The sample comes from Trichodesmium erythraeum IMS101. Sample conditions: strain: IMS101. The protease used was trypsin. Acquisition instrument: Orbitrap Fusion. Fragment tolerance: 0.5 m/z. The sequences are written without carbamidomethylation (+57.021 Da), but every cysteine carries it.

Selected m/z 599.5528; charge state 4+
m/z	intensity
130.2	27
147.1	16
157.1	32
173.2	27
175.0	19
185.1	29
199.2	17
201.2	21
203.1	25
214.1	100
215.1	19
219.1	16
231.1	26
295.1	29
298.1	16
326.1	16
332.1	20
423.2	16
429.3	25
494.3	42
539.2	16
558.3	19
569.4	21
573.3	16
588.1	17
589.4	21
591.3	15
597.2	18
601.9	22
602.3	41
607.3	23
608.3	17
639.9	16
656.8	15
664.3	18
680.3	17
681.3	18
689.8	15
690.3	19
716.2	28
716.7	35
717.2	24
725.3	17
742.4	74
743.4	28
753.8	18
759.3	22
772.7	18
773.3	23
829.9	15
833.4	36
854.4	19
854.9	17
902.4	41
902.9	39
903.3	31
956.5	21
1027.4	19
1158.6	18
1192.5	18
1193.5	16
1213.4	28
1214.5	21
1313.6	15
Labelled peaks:
y1 147.1
y5 558.3
y7 833.4
y9 1027.4
y11 1213.4
y11^2 607.3
y12^2 656.8
y13^2 725.3
y14^2 753.8
y16^2 854.4
y17^2 902.4
y17^3 602.3
y18^3 639.9
b2 295.1
y11 13C 1214.5
Assignment: FM[Oxidation]AILPSLGHVGEGHCDGQILK
P(correct): 99%
Formula: C105H167N29O31S2; Precursor error: -0.1 ppm; Intensity explained: 23%; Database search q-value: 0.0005; Precursor neutral mass: 2394.182 Da; Order taken from the database: F1-M2, A3-I4, S7-L8, G12-E13, G14-H15, C16-D17, G18-L21